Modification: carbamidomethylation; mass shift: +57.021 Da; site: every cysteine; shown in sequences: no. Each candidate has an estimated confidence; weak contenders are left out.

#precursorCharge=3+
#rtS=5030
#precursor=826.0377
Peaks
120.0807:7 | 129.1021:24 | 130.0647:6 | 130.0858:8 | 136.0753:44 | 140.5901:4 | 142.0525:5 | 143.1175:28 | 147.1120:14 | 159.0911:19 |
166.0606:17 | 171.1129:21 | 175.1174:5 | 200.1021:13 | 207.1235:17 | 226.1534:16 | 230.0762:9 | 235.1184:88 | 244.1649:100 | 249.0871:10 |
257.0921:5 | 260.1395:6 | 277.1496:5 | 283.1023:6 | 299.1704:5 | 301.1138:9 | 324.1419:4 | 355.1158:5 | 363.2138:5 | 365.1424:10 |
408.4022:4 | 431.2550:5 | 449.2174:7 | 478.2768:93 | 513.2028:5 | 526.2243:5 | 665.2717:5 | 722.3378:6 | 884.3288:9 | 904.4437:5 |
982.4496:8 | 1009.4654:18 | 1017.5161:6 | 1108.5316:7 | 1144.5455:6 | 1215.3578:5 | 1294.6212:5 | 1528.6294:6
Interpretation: VAQGDLEDGCHWVTWEDPHPK - highly likely, 90%
Molecular formula: C109H154N30O35S
Calculated mass: 2475.0914 Da
Matched intensity: 71%
Bond coverage: 9 of 20
Species: Proteus mirabilis
Order not fixed by the main ion series: V1-A2, G4-H11, T14-W15, E16-D17, P18-H19
Assigned peaks:
129.1021	y1-H2O
130.0858	y1-NH3
143.1175	a2
147.1120	y1
159.0911	imm(W)
171.1129	b2
200.1021	int. AQ
207.1235	int. PH-CO
226.1534	y2-H2O
235.1184	int. PH
244.1649	y2
299.1704	b3
301.1138	int. QGD
324.1419	int. HW
355.1158	int. GCH
363.2138	y3-H2O
478.2768	y4
722.3378	y6
1009.4654	y8
1108.5316	y9
1294.6212	y10

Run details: Species in the dataset: Candida albicans and Proteus mirabilis HI4320. Recorded for this sample: strain: HI4320; medium: KBM cell culture medium; treatment: none (unconditioned medium); time: 5 h. The protein sample was treated with trypsin for digestion. The measurements were made on Q Exactive HF.